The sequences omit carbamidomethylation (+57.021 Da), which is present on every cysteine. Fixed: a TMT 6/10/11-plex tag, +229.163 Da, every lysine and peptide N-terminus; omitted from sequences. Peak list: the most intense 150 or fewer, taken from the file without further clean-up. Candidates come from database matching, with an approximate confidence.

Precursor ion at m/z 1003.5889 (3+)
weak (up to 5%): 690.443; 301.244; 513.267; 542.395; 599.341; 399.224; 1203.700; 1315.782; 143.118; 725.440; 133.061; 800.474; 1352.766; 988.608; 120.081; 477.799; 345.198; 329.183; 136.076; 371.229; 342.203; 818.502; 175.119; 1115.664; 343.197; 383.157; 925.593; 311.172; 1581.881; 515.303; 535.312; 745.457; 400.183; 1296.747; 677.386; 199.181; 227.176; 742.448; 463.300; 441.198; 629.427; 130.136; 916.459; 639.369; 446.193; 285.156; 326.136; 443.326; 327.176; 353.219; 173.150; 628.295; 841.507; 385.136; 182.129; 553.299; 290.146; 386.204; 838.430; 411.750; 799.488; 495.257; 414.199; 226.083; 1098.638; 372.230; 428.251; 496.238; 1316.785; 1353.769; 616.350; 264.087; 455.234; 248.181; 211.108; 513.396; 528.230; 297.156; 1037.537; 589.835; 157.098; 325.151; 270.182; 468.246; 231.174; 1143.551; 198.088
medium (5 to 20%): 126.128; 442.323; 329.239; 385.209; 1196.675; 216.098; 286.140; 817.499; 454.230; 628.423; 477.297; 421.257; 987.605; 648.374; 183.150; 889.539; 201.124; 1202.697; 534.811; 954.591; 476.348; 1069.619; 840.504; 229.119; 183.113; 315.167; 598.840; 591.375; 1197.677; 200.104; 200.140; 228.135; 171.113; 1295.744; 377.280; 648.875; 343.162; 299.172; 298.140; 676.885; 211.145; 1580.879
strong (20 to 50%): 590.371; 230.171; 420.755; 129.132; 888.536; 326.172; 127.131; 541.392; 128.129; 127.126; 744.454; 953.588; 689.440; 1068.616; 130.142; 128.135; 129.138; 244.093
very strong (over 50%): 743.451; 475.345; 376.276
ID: VLVSDPIDQVGLDILSQVAQVDVK
Match confidence: 0.99
PTMs: only the fixed ones
Precursor error: +7.9 ppm
Intensity explained: 84%
Bonds covered: 22 of 23
Precursor neutral mass: 3007.745 Da
Order taken from the database: L12-D13
Fragment assignments:
reporter: 126.13
reporter: 127.13
reporter: 127.13
reporter: 128.13
reporter: 128.14
reporter: 129.13
reporter: 129.14
reporter: 130.14
reporter: 130.14
internal-GL-CO: 143.12
internal-VG: 157.10
internal-GL: 171.11
internal-LS-H2O: 183.11
internal-PI-CO: 183.15
internal-SQ-H2O: 198.09
internal-IL-CO: 199.18
internal-AQ: 200.10
internal-QV-CO: 200.14
internal-LS: 201.12
internal-PI: 211.15
internal-SQ: 216.10
internal-IL: 227.18
internal-QV: 228.14
internal-ID: 229.12
cleaved tag: 230.17
cleaved tag 13C: 231.17
internal-DQ: 244.09
internal-VGL: 270.18
internal-QVG: 285.16
internal-GLD: 286.14
internal-SQV-H2O: 297.16
internal-QVA: 299.17
a1: 301.24
internal-LSQ-H2O: 311.17
internal-SQV: 315.17
internal-DPI: 326.17
internal-DPI 13C: 327.18
internal-LSQ: 329.18
b1: 329.24
internal-LDI: 342.20
internal-DQV: 343.16
y1: 376.28
y1 13C: 377.28
internal-VGLD: 385.21
internal-SQVA: 386.20
internal-GLDI: 399.22
internal-DQVG: 400.18
internal-AQVD: 414.20
internal-LSQV: 428.25
internal-DPID: 441.20
b2: 442.32
b2 13C: 443.33
internal-PIDQ: 454.23
internal-PIDQ 13C: 455.23
y2: 475.35
y2 13C: 476.35
a3: 513.40
b3: 541.39
b3 13C: 542.40
internal-PIDQV: 553.30
y3: 590.37
y3 13C: 591.38
b4: 628.42
b4 13C: 629.43
y4: 689.44
y4 13C: 690.44
b5-H2O: 725.44
b5: 743.45
b5 13C: 744.45
b5 13C2: 745.46
y5-H2O: 799.49
y5-NH3: 800.47
y5: 817.50
y5 13C: 818.50
b6: 840.50
b6 13C: 841.51
y6: 888.54
y6 13C: 889.54
a7: 925.59
b7: 953.59
b7 13C: 954.59
y7: 987.61
y7 13C: 988.61
b8: 1068.62
b8 13C: 1069.62
y8-NH3: 1098.64
y8: 1115.66
b9: 1196.68
b9 13C: 1197.68
y9: 1202.70
y9 13C: 1203.70
b10: 1295.74
b10 13C: 1296.75
y10: 1315.78
y10 13C: 1316.79
b11: 1352.77
b11 13C: 1353.77
b13: 1580.88
b13 13C: 1581.88

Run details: The sample was taken from Synechococcus elongatus PCC 7942 = FACHB-805. Conditions of this sample: strain: PCC 7942; method: TMT labelling, nanoLC-MS/MS Q Exactive HF-X, HCD DDA; mixed conditions: uninduced, 2 h induced, 4 h induced degron system (3 replicates each). The protease here was trypsin.